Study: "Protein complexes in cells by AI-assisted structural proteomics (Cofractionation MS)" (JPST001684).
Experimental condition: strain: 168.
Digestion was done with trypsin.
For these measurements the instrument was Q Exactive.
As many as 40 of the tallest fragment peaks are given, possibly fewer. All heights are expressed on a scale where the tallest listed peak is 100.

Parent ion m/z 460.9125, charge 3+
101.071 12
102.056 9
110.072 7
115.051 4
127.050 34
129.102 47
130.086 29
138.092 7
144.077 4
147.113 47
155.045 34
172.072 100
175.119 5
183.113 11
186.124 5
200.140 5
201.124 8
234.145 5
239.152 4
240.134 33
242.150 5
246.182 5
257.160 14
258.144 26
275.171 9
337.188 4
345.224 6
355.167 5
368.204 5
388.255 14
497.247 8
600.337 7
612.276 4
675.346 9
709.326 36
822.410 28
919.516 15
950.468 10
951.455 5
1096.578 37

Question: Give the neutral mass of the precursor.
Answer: It is 1379.716 Da, since (m/z − 1.00728) × 3 gives that value.

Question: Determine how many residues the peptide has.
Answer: Peptide length = 12 residues.

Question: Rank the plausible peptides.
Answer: GNLPNREPDIQK
Est. probability: 99%

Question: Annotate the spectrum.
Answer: 172.072 b2, 129.102 y1-H2O, 147.113 y1, 1096.578 y9, 709.326 int(PNREPD), 155.045 b2-NH3, 130.086 y1-NH3, 258.144 y2-NH3, 257.160 a3, 388.255 y3, 101.071 Q immonium, 102.056 E immonium, 275.171 y2, 497.247 b9^2, 600.337 y5, 138.092 y2^2, 368.204 int(PNR), 242.150 int(IQ), 144.077 a2